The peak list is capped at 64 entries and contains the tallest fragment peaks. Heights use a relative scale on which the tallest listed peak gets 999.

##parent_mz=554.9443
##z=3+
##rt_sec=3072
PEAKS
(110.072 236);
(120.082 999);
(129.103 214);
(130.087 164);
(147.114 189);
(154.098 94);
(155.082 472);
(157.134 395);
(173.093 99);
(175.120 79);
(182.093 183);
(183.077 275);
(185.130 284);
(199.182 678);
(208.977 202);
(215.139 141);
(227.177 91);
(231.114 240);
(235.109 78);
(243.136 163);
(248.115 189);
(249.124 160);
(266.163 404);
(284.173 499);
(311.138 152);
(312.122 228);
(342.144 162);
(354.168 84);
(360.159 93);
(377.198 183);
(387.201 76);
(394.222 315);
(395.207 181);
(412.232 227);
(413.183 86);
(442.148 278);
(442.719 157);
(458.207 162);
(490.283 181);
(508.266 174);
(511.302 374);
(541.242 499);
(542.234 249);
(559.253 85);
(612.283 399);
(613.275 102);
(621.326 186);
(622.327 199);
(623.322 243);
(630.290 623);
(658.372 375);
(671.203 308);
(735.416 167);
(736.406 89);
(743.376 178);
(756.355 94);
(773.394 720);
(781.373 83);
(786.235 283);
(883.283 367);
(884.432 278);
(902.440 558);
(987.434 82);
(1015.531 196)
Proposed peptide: QAEFTALEDFVQHK - very strong, 99%
PTMs: none
Molecular formula: C75H111N19O24
Precursor mass error: +3.7 ppm
Bonds covered: 8 of 13
Organism: Homo sapiens
Precursor neutral mass: 1661.811 Da
Explained peaks:
y1 147.114
y2 284.173
y3 412.232
y4 511.302
y5 658.372
y6 773.394
y6++ 387.201
y7 902.440
y8 1015.531
y8++ 508.266
y1-H2O 129.103
y1-NH3 130.087
y2-H2O 266.163
y3-H2O 394.222
y3-NH3 395.207
y7-H2O 884.432
y7-H2O++ 442.719
b2-H2O 182.093
b2-NH3 183.077
b3-H2O 311.138
b3-NH3 312.122
b4-H2O 458.207
b5-H2O 559.253
b6-H2O 630.290
b7-H2O 743.376
internal TA-H2O 155.082
internal AL-CO 157.134
internal TA 173.093
internal AL 185.130
internal LE-CO 215.139
internal FT-H2O 231.114
internal LE 243.136
internal FT 249.124
immonium H 110.072
immonium F 120.082

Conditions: Source species: Homo sapiens. Peptide fragmentation: HCD.